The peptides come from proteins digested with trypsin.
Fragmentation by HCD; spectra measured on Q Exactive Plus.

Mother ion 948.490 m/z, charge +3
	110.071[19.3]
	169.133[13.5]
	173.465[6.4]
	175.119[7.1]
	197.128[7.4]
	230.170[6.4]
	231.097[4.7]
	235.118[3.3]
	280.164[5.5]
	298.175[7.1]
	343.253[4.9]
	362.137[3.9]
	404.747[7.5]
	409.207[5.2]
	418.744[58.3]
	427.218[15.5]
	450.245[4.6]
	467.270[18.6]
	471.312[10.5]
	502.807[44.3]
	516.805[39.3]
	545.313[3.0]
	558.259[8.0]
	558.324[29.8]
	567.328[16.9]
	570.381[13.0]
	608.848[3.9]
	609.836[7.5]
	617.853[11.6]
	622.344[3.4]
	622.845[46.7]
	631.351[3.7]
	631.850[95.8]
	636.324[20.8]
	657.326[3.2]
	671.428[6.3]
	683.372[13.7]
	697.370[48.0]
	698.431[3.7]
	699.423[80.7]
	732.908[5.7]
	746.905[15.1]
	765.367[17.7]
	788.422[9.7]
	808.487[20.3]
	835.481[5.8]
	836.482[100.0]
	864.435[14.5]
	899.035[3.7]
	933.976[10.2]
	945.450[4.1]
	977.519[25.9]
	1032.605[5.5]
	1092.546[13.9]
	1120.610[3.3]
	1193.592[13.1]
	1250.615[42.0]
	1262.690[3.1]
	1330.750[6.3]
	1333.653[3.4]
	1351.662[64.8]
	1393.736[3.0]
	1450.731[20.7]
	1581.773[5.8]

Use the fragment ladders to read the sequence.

At charge 3+, a precursor m/z of 948.490 gives a neutral mass of 2842.448 Da.

Reading from the C-terminal end, the y series starts at water plus a proton (19.018):
y1 175.119: +156.101 = R
y3 450.245: +275.126 = maybe F + Q; order not shown
y4 636.324: +186.079 = W
y5 765.367: +129.043 = E
y6 864.435: +99.068 = V
y7 977.519: +113.084 = L/I
y8 1092.546: +115.027 = D
y9 1193.592: +101.046 = T
y10 1250.615: +57.023 = G
y11 1351.662: +101.047 = T
y12 1450.731: +99.069 = V
y13 1581.773: +131.042 = M
Between the last y ion and the whole peptide (MH+): 1261.68 = a gap, left open

Here is the b series, read from the N-terminus and starting from a proton (1.007):
b1 343.253: +342.246 = L/I with the terminal +229.16
b2 471.312: +128.059 = Q
b3 570.381: +99.069 = V
b4 699.423: +129.042 = E
b5 836.482: +137.059 = H
b7 1032.605: +196.123 = maybe P + V; order not shown
b9 1262.690: +230.085 = maybe E + T; order not shown
b10 1393.736: +131.046 = M

These singly charged ions give only part of the sequence: [TMT6plex]-LQVEH<196.123><230.085>MVTGTDLVEW<275.126>R. Any L could be I.

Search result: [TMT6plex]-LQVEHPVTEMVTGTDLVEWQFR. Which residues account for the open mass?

196.123 = PV (calculated 196.121)
230.085 = TE (calculated 230.090)
275.126 = QF (calculated 275.127)
Peptide mass: 2842.453 Da (calculated).

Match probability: 0.99
Explained peaks:
- Imm-H, 110.07
- PV-CO internal, 169.13
- y(1), 175.12
- PV internal, 197.13
- intact tag, 230.17
- TE internal, 231.10
- HP internal, 235.12
- PVT-H2O internal, 280.16
- PVT internal, 298.18
- b(1), 343.25
- TEM internal, 362.14
- b(5)(2+), 418.74
- PVTE internal, 427.22
- y(3), 450.25
- b(6)(2+), 467.27
- b(2), 471.31
- b(7)(2+), 516.81
- PVTEM internal, 558.26
- b(8)-H2O(2+), 558.32
- b(8)(2+), 567.33
- b(3), 570.38
- b(9)-H2O(2+), 622.85
- b(9)(2+), 631.85
- y(4), 636.32
- PVTEMV internal, 657.33
- a(4), 671.43
- b(10)(2+), 697.37
- b(4), 699.42
- b(11)(2+), 746.91
- y(5), 765.37
- b(12)-H2O(2+), 788.42
- a(5), 808.49
- b(5), 836.48
- y(6), 864.44
- b(15)(2+), 933.98
- y(7), 977.52
- b(7), 1032.61
- y(8), 1092.55
- y(9), 1193.59
- y(10), 1250.62
- b(9), 1262.69
- y(11)-H2O, 1333.65
- y(11), 1351.66
- b(10), 1393.74
- y(12), 1450.73
- y(13), 1581.77